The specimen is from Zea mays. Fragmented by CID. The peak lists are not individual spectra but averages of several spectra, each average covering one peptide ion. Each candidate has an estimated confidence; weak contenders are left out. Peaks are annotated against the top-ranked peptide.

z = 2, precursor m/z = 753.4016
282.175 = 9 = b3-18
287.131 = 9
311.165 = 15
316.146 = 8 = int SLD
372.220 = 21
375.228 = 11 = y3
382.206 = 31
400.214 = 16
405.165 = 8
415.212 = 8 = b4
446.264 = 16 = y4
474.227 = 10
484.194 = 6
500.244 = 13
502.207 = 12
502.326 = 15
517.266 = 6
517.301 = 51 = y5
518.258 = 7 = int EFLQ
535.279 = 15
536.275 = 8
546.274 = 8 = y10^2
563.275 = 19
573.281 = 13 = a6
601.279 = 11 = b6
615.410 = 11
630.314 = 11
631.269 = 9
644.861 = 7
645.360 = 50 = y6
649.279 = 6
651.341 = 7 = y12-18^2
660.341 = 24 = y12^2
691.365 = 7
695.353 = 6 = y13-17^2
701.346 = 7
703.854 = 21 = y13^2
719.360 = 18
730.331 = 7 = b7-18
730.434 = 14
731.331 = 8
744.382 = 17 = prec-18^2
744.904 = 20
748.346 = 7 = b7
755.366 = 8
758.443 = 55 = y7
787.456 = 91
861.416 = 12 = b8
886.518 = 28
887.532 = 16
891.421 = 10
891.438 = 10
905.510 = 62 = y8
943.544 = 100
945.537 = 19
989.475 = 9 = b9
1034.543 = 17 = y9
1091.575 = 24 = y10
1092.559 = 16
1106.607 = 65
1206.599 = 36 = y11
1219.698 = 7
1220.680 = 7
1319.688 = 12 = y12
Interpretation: VSLDGEFLQAALSR
Estimated probability: 99%
Not ruled out: none close
Formula: C66H108N18O22; Monoisotopic mass: 1504.7886 Da; Backbone bonds with an ion: 11 of 13; Order not shown by the fragments: L12-R14